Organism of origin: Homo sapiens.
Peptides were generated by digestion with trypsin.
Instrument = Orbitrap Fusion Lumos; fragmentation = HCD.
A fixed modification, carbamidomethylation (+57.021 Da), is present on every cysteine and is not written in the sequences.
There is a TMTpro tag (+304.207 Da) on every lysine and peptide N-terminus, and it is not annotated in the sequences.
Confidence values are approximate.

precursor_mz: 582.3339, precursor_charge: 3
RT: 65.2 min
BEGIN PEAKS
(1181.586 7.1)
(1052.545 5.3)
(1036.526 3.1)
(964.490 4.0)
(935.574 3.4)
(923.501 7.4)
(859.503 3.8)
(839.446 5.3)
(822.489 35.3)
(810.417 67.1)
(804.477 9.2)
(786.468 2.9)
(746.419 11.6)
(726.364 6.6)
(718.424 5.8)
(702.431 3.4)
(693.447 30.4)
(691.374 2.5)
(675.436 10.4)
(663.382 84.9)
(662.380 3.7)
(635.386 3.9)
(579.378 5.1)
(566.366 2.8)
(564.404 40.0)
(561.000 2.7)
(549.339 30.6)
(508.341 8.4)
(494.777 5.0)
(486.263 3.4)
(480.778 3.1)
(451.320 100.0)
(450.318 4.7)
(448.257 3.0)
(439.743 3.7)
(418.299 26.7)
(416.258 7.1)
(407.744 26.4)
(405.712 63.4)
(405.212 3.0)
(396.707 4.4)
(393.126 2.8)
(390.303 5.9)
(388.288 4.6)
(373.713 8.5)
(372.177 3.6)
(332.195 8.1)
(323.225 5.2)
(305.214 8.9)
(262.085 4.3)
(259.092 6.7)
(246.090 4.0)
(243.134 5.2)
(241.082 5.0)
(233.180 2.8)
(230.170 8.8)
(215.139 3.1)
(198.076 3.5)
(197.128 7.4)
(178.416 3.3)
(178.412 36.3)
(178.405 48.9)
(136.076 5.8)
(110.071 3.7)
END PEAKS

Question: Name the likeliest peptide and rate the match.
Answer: IMNM(ox)IEEIK [99%]

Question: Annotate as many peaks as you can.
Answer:
m/z 451.320: y1
m/z 564.404: y2
m/z 693.447: y3
m/z 822.489: y4
m/z 935.574: y5
m/z 418.299: b1
m/z 549.339: b2
m/z 663.382: b3
m/z 810.417: b4
m/z 923.501: b5
m/z 1052.545: b6
m/z 1181.586: b7
m/z 675.436: y3-H2O
m/z 804.477: y4-H2O
m/z 746.419: b4-CH4SO
m/z 859.503: b5-CH4SO
m/z 390.303: a1
m/z 635.386: a3
m/z 561.000: precursor-CH4SO^3
m/z 215.139: int(IE-CO)
m/z 241.082: int(EE-H2O)
m/z 243.134: int(IE)
m/z 246.090: int(MN)
m/z 259.092: int(EE)
m/z 262.085: int(NM(ox))
m/z 372.177: int(IEE)
m/z 393.126: int(MNM(ox))
m/z 305.214: whole tag

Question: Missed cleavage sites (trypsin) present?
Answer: No site was missed.

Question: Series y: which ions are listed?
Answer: y1, y2, y3, y4 and y5.